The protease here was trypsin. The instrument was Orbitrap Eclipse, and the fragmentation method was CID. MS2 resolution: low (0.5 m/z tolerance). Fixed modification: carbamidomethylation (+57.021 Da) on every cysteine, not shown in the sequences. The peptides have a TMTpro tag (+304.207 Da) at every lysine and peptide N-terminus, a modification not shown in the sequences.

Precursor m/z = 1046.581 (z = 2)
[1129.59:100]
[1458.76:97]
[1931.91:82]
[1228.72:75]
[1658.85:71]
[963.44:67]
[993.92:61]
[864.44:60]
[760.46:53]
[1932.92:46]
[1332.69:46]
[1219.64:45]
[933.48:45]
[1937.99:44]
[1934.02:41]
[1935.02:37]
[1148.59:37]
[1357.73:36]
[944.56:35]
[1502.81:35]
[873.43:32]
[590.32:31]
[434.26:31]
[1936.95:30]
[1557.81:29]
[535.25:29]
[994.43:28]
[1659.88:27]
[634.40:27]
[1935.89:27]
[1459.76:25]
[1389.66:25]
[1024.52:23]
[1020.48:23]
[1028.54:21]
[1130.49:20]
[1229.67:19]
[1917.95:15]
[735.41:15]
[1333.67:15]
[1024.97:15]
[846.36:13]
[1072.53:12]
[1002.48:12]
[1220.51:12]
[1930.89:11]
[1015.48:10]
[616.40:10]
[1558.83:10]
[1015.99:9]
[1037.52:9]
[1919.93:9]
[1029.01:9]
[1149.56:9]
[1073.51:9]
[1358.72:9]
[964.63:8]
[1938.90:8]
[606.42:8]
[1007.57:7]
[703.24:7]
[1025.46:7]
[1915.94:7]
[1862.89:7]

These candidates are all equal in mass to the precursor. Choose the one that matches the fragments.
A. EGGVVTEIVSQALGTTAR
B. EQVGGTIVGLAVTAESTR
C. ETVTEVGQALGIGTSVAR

Candidate C: ETVTEVGQALGIGTSVAR.

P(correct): 99%
Assignments: 590.32 y6, 703.24 y7, 760.46 y8, 873.43 y9, 944.56 y10, 1072.53 y11, 1129.59 y12, 1228.72 y13, 1357.73 y14, 1458.76 y15, 1557.81 y16, 1658.85 y17, 434.26 b1, 535.25 b2, 634.40 b3, 735.41 b4, 864.44 b5, 963.44 b6, 1020.48 b7, 1148.59 b8, 1219.64 b9, 1332.69 b10, 1389.66 b11, 1502.81 b12, 1917.95 b17, 616.40 b3-H2O, 846.36 b5-H2O, 1002.48 b7-H2O, 606.42 a3, 1037.52 parent-H2O++, 964.63 b6 iso1, 1073.51 y11 iso1, 1149.56 b8 iso1, 1220.51 b9 iso1, 1229.67 y13 iso1, 1333.67 b10 iso1, 1358.72 y14 iso1, 1459.76 y15 iso1, 1558.83 y16 iso1, 1659.88 y17 iso1